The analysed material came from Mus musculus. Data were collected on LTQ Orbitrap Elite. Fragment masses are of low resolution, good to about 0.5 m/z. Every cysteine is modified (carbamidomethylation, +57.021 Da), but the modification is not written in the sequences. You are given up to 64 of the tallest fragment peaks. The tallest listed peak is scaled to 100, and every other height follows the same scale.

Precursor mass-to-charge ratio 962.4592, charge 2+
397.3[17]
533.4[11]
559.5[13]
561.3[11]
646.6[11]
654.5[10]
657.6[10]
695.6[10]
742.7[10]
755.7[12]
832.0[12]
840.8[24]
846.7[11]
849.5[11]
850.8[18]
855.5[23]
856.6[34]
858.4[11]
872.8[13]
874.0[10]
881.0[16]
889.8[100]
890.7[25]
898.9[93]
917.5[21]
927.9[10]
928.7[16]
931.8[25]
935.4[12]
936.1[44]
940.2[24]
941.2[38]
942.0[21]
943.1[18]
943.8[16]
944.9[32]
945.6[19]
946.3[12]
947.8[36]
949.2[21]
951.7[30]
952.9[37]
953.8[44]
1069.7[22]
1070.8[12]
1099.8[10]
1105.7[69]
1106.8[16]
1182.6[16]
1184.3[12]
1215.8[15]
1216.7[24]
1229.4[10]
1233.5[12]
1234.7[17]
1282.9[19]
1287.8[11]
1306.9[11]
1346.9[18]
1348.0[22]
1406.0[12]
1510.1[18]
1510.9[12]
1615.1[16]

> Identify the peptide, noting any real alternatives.
SNAAAYLQHLCYRNDK
Certainty: 0.99

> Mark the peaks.
b5-H2O 397.3
b6-NH3 561.3
y5 695.6
y11++ 755.7
y6 855.5
b15++ 889.8
prec-H2O++ 953.8
b10 1069.7
b10 13C 1070.8
y8 1105.7
y8 13C 1106.8
y9-H2O 1215.8
y9-NH3 1216.7
y9 1233.5
y10 1346.9

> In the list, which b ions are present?
b10 and b15.